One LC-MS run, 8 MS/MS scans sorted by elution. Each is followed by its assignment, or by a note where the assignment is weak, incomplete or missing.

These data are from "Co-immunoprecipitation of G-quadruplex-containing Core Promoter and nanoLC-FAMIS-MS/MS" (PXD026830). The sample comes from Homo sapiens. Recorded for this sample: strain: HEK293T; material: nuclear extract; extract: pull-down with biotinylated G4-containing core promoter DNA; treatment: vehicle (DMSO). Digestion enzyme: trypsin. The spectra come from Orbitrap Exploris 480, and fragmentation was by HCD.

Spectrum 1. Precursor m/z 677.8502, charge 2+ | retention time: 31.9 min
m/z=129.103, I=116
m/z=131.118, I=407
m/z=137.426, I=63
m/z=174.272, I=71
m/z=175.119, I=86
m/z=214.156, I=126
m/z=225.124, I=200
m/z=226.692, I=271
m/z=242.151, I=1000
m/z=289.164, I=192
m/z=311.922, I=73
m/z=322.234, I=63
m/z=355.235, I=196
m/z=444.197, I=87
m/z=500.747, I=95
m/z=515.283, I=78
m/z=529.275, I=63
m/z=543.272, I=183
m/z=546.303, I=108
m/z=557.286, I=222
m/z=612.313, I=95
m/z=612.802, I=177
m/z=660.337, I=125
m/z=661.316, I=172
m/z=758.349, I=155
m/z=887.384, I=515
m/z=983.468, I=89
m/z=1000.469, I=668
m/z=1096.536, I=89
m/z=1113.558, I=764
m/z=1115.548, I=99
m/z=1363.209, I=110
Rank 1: LQLLED[-18.0106]DKENR 45% / LQLLEDD[-18.0106]KENR 45%
The peaks do not settle the modification site.
Ion assignments (top candidate):
242.151 b2
1113.558 y9
1000.469 y8
887.384 y7
557.286 y9++
225.124 b2-NH3
355.235 b3
289.164 y2
612.802 y10-NH3++
661.316 y5
758.349 y6
214.156 a2
546.303 y4
500.747 y8++
612.313 y10-H2O++
1096.536 y9-NH3
444.197 y7++
175.119 y1
529.275 y4-NH3

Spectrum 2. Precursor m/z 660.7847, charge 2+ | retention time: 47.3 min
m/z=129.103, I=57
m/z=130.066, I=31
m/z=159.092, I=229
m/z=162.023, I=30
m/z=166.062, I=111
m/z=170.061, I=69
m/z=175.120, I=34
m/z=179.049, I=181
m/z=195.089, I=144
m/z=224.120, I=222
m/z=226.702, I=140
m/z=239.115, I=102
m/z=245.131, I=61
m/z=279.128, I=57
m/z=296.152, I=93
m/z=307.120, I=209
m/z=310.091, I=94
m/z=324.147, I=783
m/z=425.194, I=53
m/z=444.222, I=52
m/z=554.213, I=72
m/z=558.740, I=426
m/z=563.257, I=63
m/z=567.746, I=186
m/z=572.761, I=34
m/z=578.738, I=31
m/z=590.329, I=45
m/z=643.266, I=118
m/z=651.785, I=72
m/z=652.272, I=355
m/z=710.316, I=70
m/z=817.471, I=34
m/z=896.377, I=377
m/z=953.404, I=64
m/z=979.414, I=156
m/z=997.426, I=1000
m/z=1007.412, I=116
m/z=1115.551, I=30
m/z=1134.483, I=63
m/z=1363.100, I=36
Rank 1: WHTGERPFMC[+57.0215] 99%
Ion assignments:
997.426 y8
324.147 b2
558.740 y9-H2O++
896.377 y7
652.272 prec-NH3++
159.092 immonium W
567.746 y9++
179.049 y1
979.414 y8-H2O
239.115 HT internal
310.091 y2
296.152 a2
651.785 prec-H2O++
554.213 y4
710.316 y5
563.257 b9-NH3++
1134.483 y9
245.131 PF internal
425.194 b3
444.222 TGER internal

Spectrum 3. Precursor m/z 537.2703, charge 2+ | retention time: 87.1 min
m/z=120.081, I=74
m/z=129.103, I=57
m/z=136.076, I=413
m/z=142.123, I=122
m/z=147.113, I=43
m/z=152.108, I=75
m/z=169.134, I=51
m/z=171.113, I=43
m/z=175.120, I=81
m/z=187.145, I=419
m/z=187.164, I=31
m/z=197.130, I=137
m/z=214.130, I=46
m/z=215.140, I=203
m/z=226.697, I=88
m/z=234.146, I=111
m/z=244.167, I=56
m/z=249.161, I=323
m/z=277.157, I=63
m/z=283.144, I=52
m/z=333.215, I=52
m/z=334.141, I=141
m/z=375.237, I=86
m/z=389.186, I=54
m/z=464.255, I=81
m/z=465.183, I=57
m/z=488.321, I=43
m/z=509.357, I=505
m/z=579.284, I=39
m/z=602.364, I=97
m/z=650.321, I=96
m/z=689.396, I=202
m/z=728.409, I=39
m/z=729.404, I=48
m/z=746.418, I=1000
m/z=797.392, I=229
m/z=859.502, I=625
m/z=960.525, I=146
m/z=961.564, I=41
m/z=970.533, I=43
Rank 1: IYFADMVSK 98%
Ion assignments:
136.076 immonium Y
249.161 a2
797.392 y7
334.141 FAD internal
234.146 y2
650.321 y6
464.255 y4
120.081 immonium F
277.157 b2
465.183 FADM internal
129.103 y1-H2O
333.215 y3
147.113 y1
579.284 y5

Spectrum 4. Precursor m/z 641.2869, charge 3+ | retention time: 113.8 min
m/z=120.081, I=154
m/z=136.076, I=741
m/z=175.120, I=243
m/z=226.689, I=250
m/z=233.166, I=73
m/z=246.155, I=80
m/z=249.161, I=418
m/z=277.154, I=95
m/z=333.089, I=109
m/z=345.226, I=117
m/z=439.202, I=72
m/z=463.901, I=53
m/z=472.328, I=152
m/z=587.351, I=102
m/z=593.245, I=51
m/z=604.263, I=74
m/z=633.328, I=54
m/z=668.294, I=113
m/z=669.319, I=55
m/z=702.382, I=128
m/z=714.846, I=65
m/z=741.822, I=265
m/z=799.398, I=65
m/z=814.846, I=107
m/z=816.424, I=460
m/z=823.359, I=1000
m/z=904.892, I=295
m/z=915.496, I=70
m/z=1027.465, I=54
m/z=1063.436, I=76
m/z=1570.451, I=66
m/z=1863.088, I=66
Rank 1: LYYFQYPC[+57.0215]YQEGLR + a sodium ion in place of a proton (+21.982 Da) (site open) 90%
Ion assignments:
823.359 y12++
136.076 immonium Y
249.161 a2
904.892 y13++
741.822 y11++
175.120 y1
120.081 immonium F
345.226 y3
668.294 y10++
814.846 y12-NH3++
277.154 b2
604.263 y9++
439.202 YFQ internal

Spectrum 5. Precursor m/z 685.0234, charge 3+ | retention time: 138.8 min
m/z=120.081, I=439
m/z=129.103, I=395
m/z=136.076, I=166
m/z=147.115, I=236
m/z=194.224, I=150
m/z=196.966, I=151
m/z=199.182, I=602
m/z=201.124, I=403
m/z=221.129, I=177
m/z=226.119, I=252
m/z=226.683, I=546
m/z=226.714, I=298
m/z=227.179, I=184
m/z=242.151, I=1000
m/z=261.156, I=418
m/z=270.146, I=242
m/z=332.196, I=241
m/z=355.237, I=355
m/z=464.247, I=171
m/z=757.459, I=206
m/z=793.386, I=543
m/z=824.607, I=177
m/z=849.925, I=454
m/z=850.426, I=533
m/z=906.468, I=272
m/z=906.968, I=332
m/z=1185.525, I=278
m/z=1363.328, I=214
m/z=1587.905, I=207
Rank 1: GAIILSSLLQSC[+57.0215]DLEVANK and a sodium ion in place of a proton (+21.982 Da), position not fixed by the fragments 40%
Ion assignments:
242.151 b3
793.386 y14++
850.426 y15++ 13C
849.925 y15++
261.156 y2
129.103 y1-H2O
355.237 b4
906.968 y16++ 13C
1185.525 y10
906.468 y16++
332.196 y3
147.115 y1

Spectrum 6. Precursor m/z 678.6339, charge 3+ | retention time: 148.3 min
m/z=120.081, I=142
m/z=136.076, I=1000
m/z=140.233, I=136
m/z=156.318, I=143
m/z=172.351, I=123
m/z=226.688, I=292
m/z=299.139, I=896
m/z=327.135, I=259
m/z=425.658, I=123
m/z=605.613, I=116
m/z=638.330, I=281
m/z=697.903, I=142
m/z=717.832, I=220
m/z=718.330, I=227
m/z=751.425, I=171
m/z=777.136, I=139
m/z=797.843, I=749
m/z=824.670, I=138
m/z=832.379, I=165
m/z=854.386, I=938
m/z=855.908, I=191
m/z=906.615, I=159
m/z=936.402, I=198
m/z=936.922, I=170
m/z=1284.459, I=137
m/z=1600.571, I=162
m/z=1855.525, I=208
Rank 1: YYLC[+57.0215]GFC[+57.0215]PAELFTNTR with a sodium ion in place of a proton (+21.982 Da) (unlocalised) 40%
Ion assignments:
136.076 immonium Y
854.386 y14++
299.139 a2
797.843 y13++
638.330 y5
327.135 b2
718.330 y12++ 13C
717.832 y12++
120.081 immonium F

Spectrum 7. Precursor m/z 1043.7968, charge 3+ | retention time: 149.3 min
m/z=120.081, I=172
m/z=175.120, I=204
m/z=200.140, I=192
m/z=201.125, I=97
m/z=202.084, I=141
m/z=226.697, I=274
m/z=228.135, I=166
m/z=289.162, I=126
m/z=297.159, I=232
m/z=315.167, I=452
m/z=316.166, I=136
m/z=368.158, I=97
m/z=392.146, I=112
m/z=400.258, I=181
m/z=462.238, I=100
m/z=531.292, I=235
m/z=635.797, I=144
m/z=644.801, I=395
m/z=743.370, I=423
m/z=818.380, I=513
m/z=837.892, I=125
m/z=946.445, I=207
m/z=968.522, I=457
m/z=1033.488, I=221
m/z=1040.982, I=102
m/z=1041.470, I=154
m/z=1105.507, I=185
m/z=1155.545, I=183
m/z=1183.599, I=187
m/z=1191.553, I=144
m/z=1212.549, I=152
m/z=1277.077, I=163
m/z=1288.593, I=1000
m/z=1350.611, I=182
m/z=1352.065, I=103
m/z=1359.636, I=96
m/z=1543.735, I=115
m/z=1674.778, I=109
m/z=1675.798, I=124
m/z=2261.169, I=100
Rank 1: EQQC[+57.0215]GFFQWVDENTAPGTSGAPSWTGDR selected as M+1 85%
Ion assignments:
1288.593 y13
818.380 y7
644.801 y13++
1033.488 y10
946.445 y9
175.120 y1
120.081 immonium F
635.797 y13-H2O++
1191.553 y12
368.158 b3-H2O
1359.636 y14

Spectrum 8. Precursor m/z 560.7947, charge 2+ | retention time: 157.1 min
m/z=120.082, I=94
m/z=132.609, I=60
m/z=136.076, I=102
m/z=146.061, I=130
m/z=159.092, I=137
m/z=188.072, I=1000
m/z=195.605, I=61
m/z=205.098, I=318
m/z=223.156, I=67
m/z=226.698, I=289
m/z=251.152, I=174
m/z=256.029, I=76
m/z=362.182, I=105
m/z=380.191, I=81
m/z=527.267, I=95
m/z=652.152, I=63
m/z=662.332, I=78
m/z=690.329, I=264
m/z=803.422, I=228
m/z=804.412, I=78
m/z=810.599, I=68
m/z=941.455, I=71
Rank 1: HLEFYLLW 99%
Ion assignments:
205.098 y1
690.329 b5
803.422 b6
251.152 b2
159.092 immonium W
362.182 b3-H2O
136.076 immonium Y
527.267 b4
120.082 immonium F
380.191 b3
662.332 a5
223.156 a2